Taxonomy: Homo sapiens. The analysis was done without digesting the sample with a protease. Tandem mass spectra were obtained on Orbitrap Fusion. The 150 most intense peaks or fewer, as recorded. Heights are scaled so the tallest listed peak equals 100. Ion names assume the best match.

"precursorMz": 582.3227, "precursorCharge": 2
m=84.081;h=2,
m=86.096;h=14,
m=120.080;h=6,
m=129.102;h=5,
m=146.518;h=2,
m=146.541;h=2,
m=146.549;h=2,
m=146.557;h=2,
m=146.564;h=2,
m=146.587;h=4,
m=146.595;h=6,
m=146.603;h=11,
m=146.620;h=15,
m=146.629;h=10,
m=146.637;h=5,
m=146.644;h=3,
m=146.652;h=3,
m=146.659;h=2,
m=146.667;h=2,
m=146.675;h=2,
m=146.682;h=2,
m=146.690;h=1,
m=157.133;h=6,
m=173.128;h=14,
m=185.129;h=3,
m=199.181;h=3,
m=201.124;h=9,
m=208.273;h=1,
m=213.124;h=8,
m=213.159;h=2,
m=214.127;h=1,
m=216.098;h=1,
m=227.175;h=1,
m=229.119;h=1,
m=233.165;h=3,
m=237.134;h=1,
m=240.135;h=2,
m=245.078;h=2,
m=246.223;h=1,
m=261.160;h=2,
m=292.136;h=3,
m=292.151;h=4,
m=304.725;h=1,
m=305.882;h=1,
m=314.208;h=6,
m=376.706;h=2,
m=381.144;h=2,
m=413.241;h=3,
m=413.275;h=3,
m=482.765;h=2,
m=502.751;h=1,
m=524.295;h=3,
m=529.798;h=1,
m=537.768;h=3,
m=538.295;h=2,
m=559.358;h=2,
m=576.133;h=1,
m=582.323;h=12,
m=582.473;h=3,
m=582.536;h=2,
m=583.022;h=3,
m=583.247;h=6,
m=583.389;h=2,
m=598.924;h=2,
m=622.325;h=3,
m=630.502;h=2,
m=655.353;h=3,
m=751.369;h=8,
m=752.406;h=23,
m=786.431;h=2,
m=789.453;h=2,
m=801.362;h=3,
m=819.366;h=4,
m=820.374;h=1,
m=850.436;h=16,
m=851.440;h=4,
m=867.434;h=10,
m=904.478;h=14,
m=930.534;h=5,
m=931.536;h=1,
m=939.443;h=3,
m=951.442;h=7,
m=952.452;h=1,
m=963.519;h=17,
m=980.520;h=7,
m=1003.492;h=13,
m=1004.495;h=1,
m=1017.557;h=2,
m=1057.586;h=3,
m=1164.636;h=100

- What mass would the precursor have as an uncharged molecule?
  Result 1162.631 Da; calc: (m/z − 1.00728) × 2.

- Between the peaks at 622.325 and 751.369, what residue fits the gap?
  Difference 129.044, in line with glutamate (E) (residue mass 129.043).

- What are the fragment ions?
  381.144,y3+
622.325,y5+
751.369,y6+
850.436,y7+
963.519,y8+
201.124,b2+
314.208,b3+
413.275,b4+
930.534,b8+
529.798,b9++
216.098,y2-H2O+
173.128,a2+
582.323,p++
84.081,Imm-K-NH3
86.096,Imm-L/I
851.440,y7+ M+1
931.536,b8+ M+1

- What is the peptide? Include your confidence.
  SLIVEKIM[Oxidation]QS, near certain